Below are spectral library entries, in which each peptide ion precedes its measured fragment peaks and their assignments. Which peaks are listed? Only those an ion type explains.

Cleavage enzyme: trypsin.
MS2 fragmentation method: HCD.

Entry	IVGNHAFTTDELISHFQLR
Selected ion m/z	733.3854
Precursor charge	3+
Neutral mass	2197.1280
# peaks
moz: 102.055 | i: 108 | id: imm(E)
moz: 110.071 | i: 386 | id: imm(H)
moz: 120.081 | i: 95 | id: imm(F)
moz: 175.119 | i: 176 | id: y1
moz: 185.165 | i: 331 | id: a2
moz: 209.103 | i: 71 | id: internal HA
moz: 213.160 | i: 120 | id: b2
moz: 225.099 | i: 85 | id: internal SH
moz: 309.131 | i: 93 | id: internal GNH
moz: 350.698 | i: 186 | id: y5^2
moz: 380.168 | i: 96 | id: internal GNHA
moz: 394.214 | i: 188 | id: y6^2
moz: 416.262 | i: 110 | id: y3
moz: 450.757 | i: 87 | id: y7^2
moz: 493.289 | i: 80 | id: a5
moz: 521.283 | i: 56 | id: b5
moz: 528.760 | i: 59 | id: b10^2
moz: 563.331 | i: 359 | id: y4
moz: 592.320 | i: 99 | id: b6
moz: 700.390 | i: 297 | id: y5
moz: 739.389 | i: 74 | id: b7
moz: 787.422 | i: 999 | id: y6
moz: 803.916 | i: 82 | id: y13^2
moz: 839.433 | i: 71 | id: y14^2
moz: 900.505 | i: 414 | id: y7
moz: 907.963 | i: 58 | id: y15^2
moz: 993.499 | i: 58 | id: y17^2
moz: 1013.590 | i: 123 | id: y8
moz: 1056.512 | i: 171 | id: b10
moz: 1142.635 | i: 76 | id: y9
moz: 1185.554 | i: 264 | id: b11
moz: 1257.659 | i: 77 | id: y10
moz: 1298.639 | i: 115 | id: b12
moz: 1358.705 | i: 63 | id: y11
moz: 1459.752 | i: 72 | id: y12
moz: 1606.822 | i: 79 | id: y13
Certainty: secure, 99%